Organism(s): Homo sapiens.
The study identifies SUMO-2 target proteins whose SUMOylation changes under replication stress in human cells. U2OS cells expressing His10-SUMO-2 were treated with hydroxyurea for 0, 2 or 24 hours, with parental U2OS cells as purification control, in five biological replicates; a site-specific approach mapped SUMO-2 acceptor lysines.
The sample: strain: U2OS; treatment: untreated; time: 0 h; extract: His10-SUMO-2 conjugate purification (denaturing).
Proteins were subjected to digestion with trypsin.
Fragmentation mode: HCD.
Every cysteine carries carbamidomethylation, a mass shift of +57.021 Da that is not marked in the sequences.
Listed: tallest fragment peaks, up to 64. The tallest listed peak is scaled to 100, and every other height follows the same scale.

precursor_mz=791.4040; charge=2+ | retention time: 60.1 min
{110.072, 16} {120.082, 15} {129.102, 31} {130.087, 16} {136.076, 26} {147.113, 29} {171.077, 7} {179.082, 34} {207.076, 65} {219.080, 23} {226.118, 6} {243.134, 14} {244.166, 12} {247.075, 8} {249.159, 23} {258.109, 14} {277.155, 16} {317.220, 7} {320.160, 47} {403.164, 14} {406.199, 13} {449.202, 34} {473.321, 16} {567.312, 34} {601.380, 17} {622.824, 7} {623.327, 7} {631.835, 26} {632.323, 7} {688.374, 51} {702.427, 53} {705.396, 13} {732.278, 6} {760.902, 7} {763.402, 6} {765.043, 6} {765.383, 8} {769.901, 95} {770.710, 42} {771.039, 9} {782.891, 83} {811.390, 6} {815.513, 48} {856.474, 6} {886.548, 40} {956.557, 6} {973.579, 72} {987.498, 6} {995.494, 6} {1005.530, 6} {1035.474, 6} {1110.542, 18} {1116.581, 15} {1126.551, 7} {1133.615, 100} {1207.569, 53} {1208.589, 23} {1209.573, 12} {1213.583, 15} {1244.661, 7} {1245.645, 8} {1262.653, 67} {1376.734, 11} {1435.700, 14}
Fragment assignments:
mz,ion
147.113,y(1)+
317.220,y(3)+
473.321,y(4)+
601.380,y(5)+
702.427,y(6)+
815.513,y(7)+
886.548,y(8)+
973.579,y(9)+
1133.615,y(10)+
567.312,y(10)++
1262.653,y(11)+
631.835,y(11)++
688.374,y(12)++
207.076,b(1)+
320.160,b(2)+
449.202,b(3)+
1435.700,b(12)+
129.102,y(1)-H2O+
130.087,y(1)-NH3+
956.557,y(9)-NH3+
1116.581,y(10)-NH3+
622.824,y(11)-H2O++
179.082,a(1)+
782.891,precursor-NH3++
243.134,internal LE
403.164,internal LEC
136.076,immonium Y
623.327,y(11)-H2O++ isotope
Matches:
1) [+43.0058]-YLECSALTQRGLK | 99%
Mods: carbamylation on the N-terminus
Chemical formula: C67H112N20O22S
Calculated monoisotopic mass: 1580.7981 Da
Error: -2.9 ppm
Intensity explained: 64%
Cleavages seen: 11 of 12
Neutral mass: 1580.793 Da
Order taken from the database: G11-L12